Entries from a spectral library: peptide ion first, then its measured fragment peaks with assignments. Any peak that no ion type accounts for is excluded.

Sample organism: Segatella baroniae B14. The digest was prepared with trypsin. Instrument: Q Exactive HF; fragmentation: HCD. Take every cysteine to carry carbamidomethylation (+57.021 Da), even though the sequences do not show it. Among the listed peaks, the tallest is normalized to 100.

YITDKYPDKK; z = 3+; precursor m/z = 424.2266
129.103	65 y1-H2O
130.087	10 y1-NH3
136.076	100 imm(Y)
147.113	17 y1
213.085	4 int PD
217.082	3 int TD
249.160	47 a2
257.198	4 y2-H2O
275.208	21 y2
277.155	5 b2
327.165	4 int TDK-H2O
341.182	11 int PDK
345.179	6 int TDK
389.727	5 y6 2+
407.191	3 int DKY
447.239	3 y7 2+
469.274	4 y4-H2O
487.288	25 y4
488.756	4 y8-H2O 2+
497.764	14 y8 2+
508.240	13 int TDKY
554.306	4 y9 2+
621.324	3 b5
632.339	4 y5-H2O
650.351	16 y5
778.448	6 y6
893.471	4 y7
Match confidence: 0.99